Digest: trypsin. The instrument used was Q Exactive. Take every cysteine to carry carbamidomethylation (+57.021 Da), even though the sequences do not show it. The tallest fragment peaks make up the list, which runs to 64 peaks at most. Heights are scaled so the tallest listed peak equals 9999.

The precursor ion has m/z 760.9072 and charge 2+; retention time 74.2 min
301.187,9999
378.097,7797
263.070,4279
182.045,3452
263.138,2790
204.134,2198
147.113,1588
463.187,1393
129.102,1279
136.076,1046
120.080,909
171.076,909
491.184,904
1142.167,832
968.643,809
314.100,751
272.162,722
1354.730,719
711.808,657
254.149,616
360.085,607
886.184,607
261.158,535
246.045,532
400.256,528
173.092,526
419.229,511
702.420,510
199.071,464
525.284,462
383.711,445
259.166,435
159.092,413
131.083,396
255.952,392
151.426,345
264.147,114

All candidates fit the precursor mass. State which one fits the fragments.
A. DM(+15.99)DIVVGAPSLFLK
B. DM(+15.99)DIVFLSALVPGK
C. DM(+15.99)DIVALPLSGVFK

B = DM(+15.99)DIVFLSALVPGK. b and y ion matches: 4 for A, 7 for B and 4 for C.

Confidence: confident
Marked peaks: imm F (120.080), y1-18 (129.102), y1 (147.113), b2-64 (199.071), y2 (204.134), internal-VPG (254.149), internal-FL (261.158), b2 (263.070), internal-LSA (272.162), y3 (301.187), b3-64 (314.100), b3-18 (360.085), b3 (378.097), y4 (400.256), internal-FLSA (419.229), a4 (463.187), b4 (491.184)